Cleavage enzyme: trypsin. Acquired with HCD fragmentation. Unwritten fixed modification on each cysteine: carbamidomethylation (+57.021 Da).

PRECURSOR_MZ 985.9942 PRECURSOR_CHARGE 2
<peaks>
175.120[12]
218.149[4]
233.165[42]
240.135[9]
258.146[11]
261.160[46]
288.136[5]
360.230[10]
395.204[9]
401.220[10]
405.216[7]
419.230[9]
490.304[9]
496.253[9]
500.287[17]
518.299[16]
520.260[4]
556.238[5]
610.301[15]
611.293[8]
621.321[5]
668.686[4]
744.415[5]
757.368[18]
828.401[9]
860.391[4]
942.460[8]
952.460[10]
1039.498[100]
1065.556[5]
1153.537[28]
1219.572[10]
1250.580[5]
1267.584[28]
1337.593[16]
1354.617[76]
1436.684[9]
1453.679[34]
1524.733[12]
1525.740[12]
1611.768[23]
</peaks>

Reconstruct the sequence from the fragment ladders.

Neutral mass 1969.974 Da (precursor m/z 985.9942, 2+).

y-ion ladder, read starting at the C-terminus, from H2O plus a proton (19.018):
y1 175.120: +156.102 = R
y3 395.204: +220.084 = tentatively G + Y, order unknown
y4 496.253: +101.049 = T
y5 610.301: +114.048 = N
y6 757.368: +147.067 = F
y7 828.401: +71.033 = A
y8 942.460: +114.059 = N
y9 1039.498: +97.038 = P
y10 1153.537: +114.039 = N
y11 1267.584: +114.047 = N
y12 1354.617: +87.033 = S
y13 1453.679: +99.062 = V
y14 1524.733: +71.054 = A
y15 1611.768: +87.035 = S
MH+ exceeds the last y ion by 359.21, corresponding to an unassigned stretch

b ions: N-terminus first, starting mass one proton (1.007):
b2 261.160: +260.153 = tentatively F + L/I, order unknown
b3 360.230: +99.070 = V
b5 518.299: +158.069 = tentatively A + S, or G + T, order unknown

These steps get as far as <gap 260.153>VSAVSNNPNAFNT<gap 220.084>R, leaving the gaps open.

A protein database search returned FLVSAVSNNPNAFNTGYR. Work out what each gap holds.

- FL: calculated 260.152, observed 260.153
- GY: calculated 220.085, observed 220.084
Whole peptide: calculated 1969.965 Da, measured 1969.974.

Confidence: very high
Fragment ions: 1039.498: y9; 1354.617: y12; 261.160: b2; 233.165: a2; 1453.679: y13; 1153.537: y10; 1267.584: y11; 1611.768: y15; 757.368: y6; 500.287: b5-H2O; 1337.593: y12-NH3; 518.299: b5; 610.301: y5; 1525.740: y14 isotope; 175.120: y1; 1524.733: y14; 258.146: int VSA; 360.230: b3; 496.253: y4; 828.401: y7; 240.135: int VSA-H2O; 395.204: y3; 490.304: a5; 942.460: y8; 520.260: y9 2+